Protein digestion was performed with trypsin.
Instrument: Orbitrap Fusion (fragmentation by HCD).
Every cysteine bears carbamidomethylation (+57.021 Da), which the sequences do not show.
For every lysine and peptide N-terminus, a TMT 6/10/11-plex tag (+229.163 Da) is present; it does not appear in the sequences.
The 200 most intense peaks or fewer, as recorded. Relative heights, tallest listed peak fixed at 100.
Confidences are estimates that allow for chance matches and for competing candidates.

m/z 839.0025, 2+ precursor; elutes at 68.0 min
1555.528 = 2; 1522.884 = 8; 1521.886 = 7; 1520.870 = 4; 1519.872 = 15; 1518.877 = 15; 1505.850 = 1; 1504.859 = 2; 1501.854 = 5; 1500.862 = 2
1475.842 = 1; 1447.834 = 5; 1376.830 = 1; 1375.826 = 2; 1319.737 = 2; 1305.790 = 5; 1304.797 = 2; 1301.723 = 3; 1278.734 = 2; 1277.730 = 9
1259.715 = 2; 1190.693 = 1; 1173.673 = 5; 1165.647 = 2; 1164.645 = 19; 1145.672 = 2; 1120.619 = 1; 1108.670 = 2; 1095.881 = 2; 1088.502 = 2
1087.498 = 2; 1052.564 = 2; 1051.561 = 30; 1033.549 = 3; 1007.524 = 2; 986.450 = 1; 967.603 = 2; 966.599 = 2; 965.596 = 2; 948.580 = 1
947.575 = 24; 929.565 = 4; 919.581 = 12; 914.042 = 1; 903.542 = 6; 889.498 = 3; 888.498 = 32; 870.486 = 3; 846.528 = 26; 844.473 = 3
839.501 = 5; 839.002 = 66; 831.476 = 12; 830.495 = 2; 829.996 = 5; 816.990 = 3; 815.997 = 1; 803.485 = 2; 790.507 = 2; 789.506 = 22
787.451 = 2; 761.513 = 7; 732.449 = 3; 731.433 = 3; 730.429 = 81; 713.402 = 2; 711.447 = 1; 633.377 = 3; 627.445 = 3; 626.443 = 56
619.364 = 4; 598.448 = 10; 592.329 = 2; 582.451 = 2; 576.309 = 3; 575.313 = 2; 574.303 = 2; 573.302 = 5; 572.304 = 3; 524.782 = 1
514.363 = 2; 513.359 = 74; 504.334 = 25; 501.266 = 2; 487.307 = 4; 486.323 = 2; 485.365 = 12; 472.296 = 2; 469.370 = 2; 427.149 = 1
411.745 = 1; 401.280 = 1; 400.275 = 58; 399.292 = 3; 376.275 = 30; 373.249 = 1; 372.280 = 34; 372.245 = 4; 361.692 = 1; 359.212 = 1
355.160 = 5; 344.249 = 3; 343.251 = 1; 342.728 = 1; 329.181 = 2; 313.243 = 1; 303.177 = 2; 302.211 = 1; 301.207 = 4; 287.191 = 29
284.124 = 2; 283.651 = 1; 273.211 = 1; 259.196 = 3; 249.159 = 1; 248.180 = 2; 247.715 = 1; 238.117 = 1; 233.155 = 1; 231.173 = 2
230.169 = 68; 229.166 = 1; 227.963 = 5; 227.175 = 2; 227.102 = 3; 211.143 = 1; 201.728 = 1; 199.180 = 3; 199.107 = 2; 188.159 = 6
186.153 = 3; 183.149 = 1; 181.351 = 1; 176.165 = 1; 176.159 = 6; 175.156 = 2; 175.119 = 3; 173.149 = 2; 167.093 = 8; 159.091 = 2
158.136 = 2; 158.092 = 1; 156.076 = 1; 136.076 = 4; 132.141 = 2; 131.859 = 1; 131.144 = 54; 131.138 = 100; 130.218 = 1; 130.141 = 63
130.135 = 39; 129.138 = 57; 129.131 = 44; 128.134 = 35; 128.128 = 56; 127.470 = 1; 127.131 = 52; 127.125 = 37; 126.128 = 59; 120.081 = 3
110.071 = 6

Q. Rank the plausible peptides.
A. GILLYGTPEQK, 0.99

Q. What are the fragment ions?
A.
376.28: y1+ +K
504.33: y2+ +Q
633.38: y3+ +E
730.43: y4+ +P
831.48: y5+ +T
888.50: y6+ +G
1051.56: y7+ +Y
1164.65: y8+ +L
1277.73: y9+ +L
287.19: b1+ +G
400.28: b2+ +I
513.36: b3+ +L
626.44: b4+ +L
789.51: b5+ +Y
846.53: b6+ +G
947.58: b7+ +T
1173.67: b9+ +PE
1301.72: b10+ +Q
486.32: y2-H2O+
487.31: y2-NH3+
713.40: y4-NH3+
870.49: y6-H2O+
1033.55: y7-H2O+
1259.72: y9-H2O+
929.57: b7-H2O+
259.20: a1+
372.28: a2+
485.37: a3+
598.45: a4+
761.51: a5+
919.58: a7+
1145.67: a9+
830.00: p-H2O++
839.00: p++
199.11: internal TP
199.18: internal IL-CO
227.10: internal PE
227.18: internal IL
355.16: internal PEQ
136.08: Y immonium
230.17: whole tag
126.13: tag reporter
127.13: tag reporter
127.13: tag reporter
128.13: tag reporter
128.13: tag reporter
129.13: tag reporter
129.14: tag reporter
130.14: tag reporter
130.14: tag reporter
131.14: tag reporter
131.14: tag reporter
132.14: tag reporter isotope
231.17: whole tag isotope
401.28: b2+ isotope
514.36: b3+ isotope
627.45: b4+ isotope
731.43: y4+ isotope
790.51: b5+ isotope
830.50: p-H2O++ isotope
839.50: p++ isotope
889.50: y6+ isotope
948.58: b7+ isotope
1052.56: y7+ isotope
1165.65: y8+ isotope
1278.73: y9+ isotope